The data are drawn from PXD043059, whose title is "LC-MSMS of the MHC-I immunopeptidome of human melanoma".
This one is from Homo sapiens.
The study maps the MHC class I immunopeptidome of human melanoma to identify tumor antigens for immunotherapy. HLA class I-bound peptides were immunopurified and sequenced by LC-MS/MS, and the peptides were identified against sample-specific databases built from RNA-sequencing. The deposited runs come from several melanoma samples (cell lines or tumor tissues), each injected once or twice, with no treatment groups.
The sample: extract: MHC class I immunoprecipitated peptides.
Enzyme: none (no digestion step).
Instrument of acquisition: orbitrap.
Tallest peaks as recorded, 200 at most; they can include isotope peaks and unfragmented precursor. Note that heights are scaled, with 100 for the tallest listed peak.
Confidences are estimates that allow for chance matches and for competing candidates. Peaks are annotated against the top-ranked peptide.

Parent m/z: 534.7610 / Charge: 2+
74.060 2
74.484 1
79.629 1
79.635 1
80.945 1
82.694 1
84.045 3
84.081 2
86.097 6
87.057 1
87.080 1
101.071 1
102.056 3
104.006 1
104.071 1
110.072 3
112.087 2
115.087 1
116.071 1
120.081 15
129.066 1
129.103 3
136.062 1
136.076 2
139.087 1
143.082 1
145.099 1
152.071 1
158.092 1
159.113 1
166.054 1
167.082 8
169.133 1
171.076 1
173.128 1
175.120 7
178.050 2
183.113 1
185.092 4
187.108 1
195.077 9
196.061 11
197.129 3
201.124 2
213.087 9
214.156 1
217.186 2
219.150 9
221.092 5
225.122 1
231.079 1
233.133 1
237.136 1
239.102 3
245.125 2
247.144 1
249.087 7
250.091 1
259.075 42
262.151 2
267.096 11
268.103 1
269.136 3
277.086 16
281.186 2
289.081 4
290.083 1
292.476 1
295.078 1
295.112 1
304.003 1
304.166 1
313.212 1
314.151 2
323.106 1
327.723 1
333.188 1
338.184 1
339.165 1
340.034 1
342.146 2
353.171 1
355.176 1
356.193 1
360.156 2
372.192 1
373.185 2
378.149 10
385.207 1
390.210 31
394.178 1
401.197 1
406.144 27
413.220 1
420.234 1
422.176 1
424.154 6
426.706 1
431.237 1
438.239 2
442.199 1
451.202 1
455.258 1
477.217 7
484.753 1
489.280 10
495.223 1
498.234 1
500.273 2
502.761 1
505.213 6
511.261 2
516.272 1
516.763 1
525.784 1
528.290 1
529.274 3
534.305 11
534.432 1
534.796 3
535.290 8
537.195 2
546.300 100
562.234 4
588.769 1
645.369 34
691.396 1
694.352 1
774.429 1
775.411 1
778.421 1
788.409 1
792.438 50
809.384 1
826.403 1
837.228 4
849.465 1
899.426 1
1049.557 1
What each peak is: y6 546.300, y8 792.438, b2-H2O 259.075, y7 645.369, y4 390.210, b3-H2O 406.144, b2 277.086, immonium F 120.081, y5 489.280, FV-CO internal 219.150, b2-CH4SO 213.087, y1 175.120, a2 249.087, b4-H2O 505.213, b3 424.154, b5-H2O 562.234, y6-NH3 529.274, immonium E-H2O 84.045, a1 102.056, y2 262.151, b3-CH4SO 360.156, y2-NH3 245.125, immonium R-NH3 112.087, y4-NH3 373.185, M(ox)FV internal 394.178, FVG internal 304.166, GA-CO internal 101.071, FV internal 247.144, y3 333.188, M(ox)F internal 295.112, a2 isotope 250.091, M(ox)FVG internal 451.202, y8-NH3 775.411, y8-H2O 774.429, precursor-CH4SO^2 502.761, y6-H2O 528.290, y1-NH3 158.092, GA internal 129.066
Proposed peptide: EM(ox)FVGVGASR 0.99
Modifications: oxidation on M2
Monoisotopic mass: 1067.5070 Da
Error: +0.4 ppm
Organism: Homo sapiens
Order not fixed by the main ion series: E1-M2